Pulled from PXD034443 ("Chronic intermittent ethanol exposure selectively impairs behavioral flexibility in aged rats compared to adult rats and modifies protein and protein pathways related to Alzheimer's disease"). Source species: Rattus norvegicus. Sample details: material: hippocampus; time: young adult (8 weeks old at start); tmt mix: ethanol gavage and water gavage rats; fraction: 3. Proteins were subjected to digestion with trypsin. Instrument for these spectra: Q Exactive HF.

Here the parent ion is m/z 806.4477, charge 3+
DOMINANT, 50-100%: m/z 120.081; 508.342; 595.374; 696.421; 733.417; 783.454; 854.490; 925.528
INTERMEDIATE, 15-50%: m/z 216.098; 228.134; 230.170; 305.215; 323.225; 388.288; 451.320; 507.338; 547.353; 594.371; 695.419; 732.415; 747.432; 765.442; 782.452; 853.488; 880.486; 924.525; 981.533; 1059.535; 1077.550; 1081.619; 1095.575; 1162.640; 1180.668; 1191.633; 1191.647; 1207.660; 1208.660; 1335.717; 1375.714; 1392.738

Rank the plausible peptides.
NK(+304.21)GEFTNLQGVAASTSGK(+304.21) (confidence 0.99)

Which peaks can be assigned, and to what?
120.081 is immonium F | 216.098 is internal TN | 228.134 is internal NL | 305.215 is tag ion | 451.320 is y(1) | 508.342 is y(2) | 547.353 is b(2) | 595.374 is y(3) | 696.421 is y(4) | 733.417 is b(4) | 765.442 is y(5)-H2O | 783.454 is y(5) | 854.490 is y(6) | 880.486 is b(5) | 925.528 is y(7) | 981.533 is b(6) | 1081.619 is y(9) | 1095.575 is b(7) | 1180.668 is a(8) | 1191.633 is b(8)-NH3 | 1208.660 is b(8)

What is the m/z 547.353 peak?
The peak at m/z 547.353 comes from b(2), that is, the first 2 residues (NK), charge 1+.

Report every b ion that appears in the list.
b2, b4, b5, b6, b7 and b8.

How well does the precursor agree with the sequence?
Referenced to the computed m/z of 806.4475, the error is +0.2 ppm.